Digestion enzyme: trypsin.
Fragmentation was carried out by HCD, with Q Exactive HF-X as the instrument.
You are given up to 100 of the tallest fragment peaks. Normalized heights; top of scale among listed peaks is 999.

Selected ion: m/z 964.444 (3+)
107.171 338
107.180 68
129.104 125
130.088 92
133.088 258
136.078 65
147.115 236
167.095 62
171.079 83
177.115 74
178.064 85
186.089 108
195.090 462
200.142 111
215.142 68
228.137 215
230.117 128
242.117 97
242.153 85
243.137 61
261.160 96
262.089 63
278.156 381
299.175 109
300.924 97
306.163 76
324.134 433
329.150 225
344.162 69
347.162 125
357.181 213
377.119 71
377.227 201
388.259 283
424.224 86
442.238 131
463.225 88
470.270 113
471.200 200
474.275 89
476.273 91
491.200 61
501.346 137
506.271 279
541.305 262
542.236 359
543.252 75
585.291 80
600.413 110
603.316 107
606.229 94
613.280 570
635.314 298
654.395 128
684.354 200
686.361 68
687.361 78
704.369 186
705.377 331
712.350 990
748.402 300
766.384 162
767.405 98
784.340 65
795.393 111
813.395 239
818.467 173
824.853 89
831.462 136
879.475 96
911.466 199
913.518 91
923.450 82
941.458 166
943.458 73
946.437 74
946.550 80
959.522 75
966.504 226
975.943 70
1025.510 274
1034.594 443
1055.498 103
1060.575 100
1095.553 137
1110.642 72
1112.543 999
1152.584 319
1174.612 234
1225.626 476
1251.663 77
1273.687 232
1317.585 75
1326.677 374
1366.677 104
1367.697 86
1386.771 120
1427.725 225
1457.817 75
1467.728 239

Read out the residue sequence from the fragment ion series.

A neutral mass of 2890.310 Da follows from the precursor at m/z 964.444 with charge 3+.

y fragments, read from the C-terminus, starting with one water and one proton (19.018):
y1 147.115: +128.097 = K
y2 278.156: +131.041 = M
y3 377.227: +99.071 = V
y4 506.271: +129.044 = E
y5 635.314: +129.043 = E
y6 748.402: +113.088 = L/I
y7 911.466: +163.064 = Y
y8 1025.510: +114.044 = N
y9 1112.543: +87.033 = S
y10 1225.626: +113.083 = L/I
y11 1326.677: +101.051 = T
y12 1427.725: +101.048 = T
What remains between the final y ion and the whole peptide (MH+)? 1463.59 = a gap that this step does not resolve

b series, read from the N-terminus, beginning at a proton (1.007):
b2 195.090: +194.083 = a gap (could be G + H, in either order)
b3 324.134: +129.044 = E
b4 471.200: +147.066 = F
b6 613.280: +142.080 = tentatively A + A
b7 712.350: +99.070 = V
b8 813.395: +101.045 = T
b9 941.458: +128.063 = Q
b10 1055.498: +114.040 = N

b 1055.498 plus y 1427.725 differs from the neutral mass plus two protons by 409.10 = a gap that this step does not resolve

Sequence with mass gaps: [194.083 Da]EF[142.080 Da]VTQN[409.10 Da]TTLSNYLEEVMK. Each L may be isoleucine.

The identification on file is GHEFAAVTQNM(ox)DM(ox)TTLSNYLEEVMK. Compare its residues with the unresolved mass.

The gap of 194.083 is GH, calculated 194.080.
The gap of 142.080 is AA, calculated 142.074.
The gap of 409.10 is M(ox)DM(ox), calculated 409.098.
Whole peptide: calculated 2890.282 Da, measured 2890.310.

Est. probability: 99%
Fragment matches: 147.115: y1 +K; 278.156: y2 +M; 377.227: y3 +V; 506.271: y4 +E; 635.314: y5 +E; 748.402: y6 +L; 911.466: y7 +Y; 1025.510: y8 +N; 1112.543: y9 +S; 1225.626: y10 +L; 1326.677: y11 +T; 1427.725: y12 +T; 975.943: y16(2+); 195.090: b2 +GH; 324.134: b3 +E; 471.200: b4 +F; 613.280: b6 +AA; 712.350: b7 +V; 813.395: b8 +T; 941.458: b9 +Q; 1055.498: b10 +N; 129.104: y1-H2O; 130.088: y1-NH3; 795.393: b8-H2O; 923.450: b9-H2O; 824.853: b15-H2O(2+); 167.095: a2; 684.354: a7; 215.142: TL internal; 230.117: TQ internal; 242.153: AAV internal; 243.137: LE internal; 262.089: NM(ox) internal; 344.162: TQN internal; 377.119: NM(ox)D internal; 463.225: M(ox)TTL internal; 491.200: TQNM(ox) internal; 136.078: imm Y
Probably co-isolated: TSASITDVWSLYENVNK [z=2] - 261.160: y2; 347.162: b4; 474.275: y4; 603.316: y5; 766.384: y6; 966.504: y8; 1152.584: y9; 1366.677: y11; 1467.728: y12